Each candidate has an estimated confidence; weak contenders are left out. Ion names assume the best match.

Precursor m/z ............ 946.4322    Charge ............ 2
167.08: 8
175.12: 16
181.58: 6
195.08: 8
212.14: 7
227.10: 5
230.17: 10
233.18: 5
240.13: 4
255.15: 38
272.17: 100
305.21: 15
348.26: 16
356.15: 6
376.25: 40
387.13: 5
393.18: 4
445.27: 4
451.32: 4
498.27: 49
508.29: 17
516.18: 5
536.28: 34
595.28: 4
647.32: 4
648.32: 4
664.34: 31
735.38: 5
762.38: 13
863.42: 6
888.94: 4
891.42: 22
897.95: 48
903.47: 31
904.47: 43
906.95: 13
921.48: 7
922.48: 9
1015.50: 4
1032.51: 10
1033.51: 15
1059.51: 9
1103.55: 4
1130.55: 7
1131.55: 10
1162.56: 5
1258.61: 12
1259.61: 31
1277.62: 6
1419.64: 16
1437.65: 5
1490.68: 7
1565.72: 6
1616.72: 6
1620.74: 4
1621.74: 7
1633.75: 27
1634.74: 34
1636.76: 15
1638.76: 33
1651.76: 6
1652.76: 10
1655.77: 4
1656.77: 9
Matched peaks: 175.12 -> y1, 272.17 -> y2, 498.27 -> y4, 376.25 -> b1, 536.28 -> b2, 762.38 -> b4, 891.42 -> b5, 1059.51 -> b7, 1130.55 -> b8, 255.15 -> y2-NH3, 664.34 -> y6-H3PO4, 735.38 -> y7-H3PO4, 903.47 -> y9-H3PO4, 1032.51 -> y10-H3PO4, 1258.61 -> y12-H3PO4, 348.26 -> a1, 508.29 -> a2, 863.42 -> a5, 227.10 -> internal PE, 240.13 -> internal PAA, 356.15 -> internal PEE, 387.13 -> internal C[Carbamidomethyl]PE, 516.18 -> internal C[Carbamidomethyl]PEE, 305.21 -> tag ion, 1131.55 -> b8 isotope
First choice: [TMTpro]-AC[Carbamidomethyl]PEEPAAPS[Phospho]PEPR - 99%
PTMs: a TMTpro tag on the N-terminus, carbamidomethylation on C2 and phosphorylation on S10
Formula: C71[13C]7H124N19[15N]2O29PS
Calculated mass: 1890.8508 Da
Mass error: -0.5 ppm
Explained intensity: 53%
Bond coverage: 9 of 13
Measured neutral mass: 1890.850 Da

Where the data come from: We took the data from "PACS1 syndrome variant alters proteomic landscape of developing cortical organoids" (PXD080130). The sample analysed here came from Homo sapiens. Sample conditions: material: cortical organoids. Digestion enzyme: trypsin. Data were collected with HCD fragmentation on Orbitrap Fusion Lumos.